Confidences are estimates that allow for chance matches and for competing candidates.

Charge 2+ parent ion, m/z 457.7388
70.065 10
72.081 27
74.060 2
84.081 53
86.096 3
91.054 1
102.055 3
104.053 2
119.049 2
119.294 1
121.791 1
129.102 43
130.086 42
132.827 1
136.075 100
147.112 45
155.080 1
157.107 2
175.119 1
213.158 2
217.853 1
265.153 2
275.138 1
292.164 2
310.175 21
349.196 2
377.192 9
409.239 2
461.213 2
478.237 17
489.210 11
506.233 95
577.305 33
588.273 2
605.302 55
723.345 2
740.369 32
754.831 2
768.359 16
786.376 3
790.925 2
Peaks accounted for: 72.081 -> V immonium, 84.081 -> K-NH3 immonium, 102.055 -> E immonium, 129.102 -> y1-H2O, 130.086 -> y1-NH3, 136.075 -> Y immonium, 147.112 -> y1, 292.164 -> y2-H2O, 310.175 -> y2, 349.196 -> a3, 377.192 -> b3, 409.239 -> y3, 478.237 -> a4, 489.210 -> b4-NH3, 506.233 -> b4, 577.305 -> a5, 588.273 -> b5-NH3, 605.302 -> b5, 740.369 -> a6, 768.359 -> b6
Call: RGYEVYK, probability 0.95
Mods: none | Elemental formula: C42H63N11O12 | Share of listed intensity explained: 93% | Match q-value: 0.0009 | Protein: CYC1 (MEDL_29731, A0A8S3S9P6) | Species: Mytilus edulis | Precursor neutral mass: 913.463 Da

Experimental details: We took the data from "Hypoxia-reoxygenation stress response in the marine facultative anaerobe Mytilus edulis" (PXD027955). The material is from Mytilus edulis. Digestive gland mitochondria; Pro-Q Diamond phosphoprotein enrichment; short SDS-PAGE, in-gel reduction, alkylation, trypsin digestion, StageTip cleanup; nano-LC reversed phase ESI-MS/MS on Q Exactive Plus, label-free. The proteins were cleaved with trypsin.